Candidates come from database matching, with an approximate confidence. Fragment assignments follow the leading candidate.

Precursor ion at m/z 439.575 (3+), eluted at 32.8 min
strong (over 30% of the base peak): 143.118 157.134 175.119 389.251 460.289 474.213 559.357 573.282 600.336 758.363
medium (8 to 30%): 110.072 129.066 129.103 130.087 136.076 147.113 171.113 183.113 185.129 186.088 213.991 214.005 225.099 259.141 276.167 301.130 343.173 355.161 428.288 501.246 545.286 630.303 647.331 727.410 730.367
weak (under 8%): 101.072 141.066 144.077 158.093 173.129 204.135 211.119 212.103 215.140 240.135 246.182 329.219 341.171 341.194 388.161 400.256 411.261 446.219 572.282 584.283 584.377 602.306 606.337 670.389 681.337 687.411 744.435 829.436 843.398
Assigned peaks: {"Imm-Q": 101.072, "internal VA-CO": 143.118, "internal AI-CO": 157.134, "y1-NH3": 158.093, "internal VA": 171.113, "y1": 175.119, "internal AI": 185.129, "internal GQ": 186.088, "b2-NH3": 211.119, "internal IT": 215.140, "y2-NH3": 259.141, "y2": 276.167, "b3": 343.173, "y3": 389.251, "a4": 446.219, "y4": 460.289, "b4": 474.213, "y10 2+": 545.286, "y5": 559.357, "b5": 573.282, "a6": 602.306, "b6": 630.303, "y6-NH3": 670.389, "y6": 687.411, "y7-NH3": 727.410, "a7": 730.367, "y7": 744.435, "b7": 758.363}
Top hit: ARDMVGQVAITR - 99%
PTMs: none; Formula: C54H97N19O17S; Organism: Homo sapiens; Measured neutral mass: 1315.703 Da; Order not fixed by the main ion series: A1-R2

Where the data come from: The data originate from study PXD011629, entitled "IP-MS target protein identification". Proteolysis was carried out with trypsin. Ion dissociation was performed by HCD.